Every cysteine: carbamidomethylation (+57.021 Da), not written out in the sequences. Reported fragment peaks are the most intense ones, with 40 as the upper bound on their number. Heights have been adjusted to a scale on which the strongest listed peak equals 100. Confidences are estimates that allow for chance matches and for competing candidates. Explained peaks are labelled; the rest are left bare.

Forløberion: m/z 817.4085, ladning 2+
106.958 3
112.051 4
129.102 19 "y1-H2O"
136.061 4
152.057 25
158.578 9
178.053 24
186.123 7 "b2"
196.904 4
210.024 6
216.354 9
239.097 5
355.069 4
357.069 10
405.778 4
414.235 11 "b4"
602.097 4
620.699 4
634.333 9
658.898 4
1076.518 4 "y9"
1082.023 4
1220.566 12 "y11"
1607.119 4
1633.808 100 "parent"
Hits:
1. GKDLGSMDVNEVIEK, 0.60
Precursor neutral mass: 1632.802 Da

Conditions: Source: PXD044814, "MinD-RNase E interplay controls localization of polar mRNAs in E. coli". The sample was taken from Escherichia coli. The sample: strain: chi1488 (minicell-producing); material: minicells (cell poles); extract: anti-GFP pull-down of MS2-GFP-bound RNA, on-bead tryptic digest. Digest: trypsin. Source instrument: Q Exactive Plus. Fragment peaks have been charge-reduced to 1+ wherever their charge could be determined.